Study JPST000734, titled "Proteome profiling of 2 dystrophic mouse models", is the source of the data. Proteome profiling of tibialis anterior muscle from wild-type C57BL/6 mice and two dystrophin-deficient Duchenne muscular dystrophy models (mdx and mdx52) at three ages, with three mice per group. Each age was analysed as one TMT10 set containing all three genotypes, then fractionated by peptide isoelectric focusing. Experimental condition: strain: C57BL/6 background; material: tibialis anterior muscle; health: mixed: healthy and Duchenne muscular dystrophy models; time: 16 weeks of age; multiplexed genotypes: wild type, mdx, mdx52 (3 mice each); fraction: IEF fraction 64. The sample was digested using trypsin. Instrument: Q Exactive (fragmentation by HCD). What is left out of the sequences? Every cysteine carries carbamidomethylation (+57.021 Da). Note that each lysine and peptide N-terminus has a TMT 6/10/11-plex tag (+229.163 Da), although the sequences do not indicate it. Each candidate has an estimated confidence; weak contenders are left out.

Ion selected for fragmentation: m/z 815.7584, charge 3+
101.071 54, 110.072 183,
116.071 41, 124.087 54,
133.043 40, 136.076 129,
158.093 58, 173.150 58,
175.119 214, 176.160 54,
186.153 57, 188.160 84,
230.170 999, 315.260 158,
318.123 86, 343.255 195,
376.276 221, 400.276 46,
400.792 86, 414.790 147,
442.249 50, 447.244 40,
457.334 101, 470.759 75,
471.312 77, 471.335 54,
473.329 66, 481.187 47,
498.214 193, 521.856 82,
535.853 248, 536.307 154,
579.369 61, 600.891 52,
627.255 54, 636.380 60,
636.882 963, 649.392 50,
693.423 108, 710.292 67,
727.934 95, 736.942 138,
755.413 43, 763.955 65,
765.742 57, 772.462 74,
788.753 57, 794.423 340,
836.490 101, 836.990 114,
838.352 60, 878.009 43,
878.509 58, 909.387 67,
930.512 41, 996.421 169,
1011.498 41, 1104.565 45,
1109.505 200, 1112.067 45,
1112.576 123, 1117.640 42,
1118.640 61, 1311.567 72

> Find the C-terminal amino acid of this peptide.
It is arginine (R).

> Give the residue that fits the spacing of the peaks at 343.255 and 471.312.
Subtraction gives 128.057, which matches the residue mass of glutamine (Q) (128.059).

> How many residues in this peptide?
Length: 16 residues.

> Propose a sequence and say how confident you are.
  IQKLESDISAQM(ox)EYCR [99%]

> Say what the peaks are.
101.071 -> immonium Q, 133.043 -> immonium C(cam), 136.076 -> immonium Y, 158.093 -> y1-17, 175.119 -> y1, 230.170 -> cleaved tag, 315.260 -> a1, 318.123 -> y2-17, 343.255 -> b1, 414.790 -> b3(2+), 471.312 -> b2, 471.335 -> b4(2+), 481.187 -> y3-17, 498.214 -> y3, 535.853 -> b5(2+), 579.369 -> b6(2+), 627.255 -> y4, 636.882 -> b7(2+), 693.423 -> b8(2+), 710.292 -> y5-64, 727.934 -> b9-18(2+), 736.942 -> b9(2+), 772.462 -> b10(2+), 794.423 -> parent-64(3+), 836.490 -> b11(2+), 836.990 -> b11(2+) 13C, 838.352 -> y6-64, 909.387 -> y7-64, 996.421 -> y8-64, 1109.505 -> y9-64, 1311.567 -> y11-64

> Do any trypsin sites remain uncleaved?
1 missed, following K3.

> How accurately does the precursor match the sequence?
The m/z should be 815.7555 in theory, so the error is +3.6 ppm.

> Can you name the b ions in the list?
b1, b2, b3, b4, b5, b6, b7, b8, b9, b10 and b11.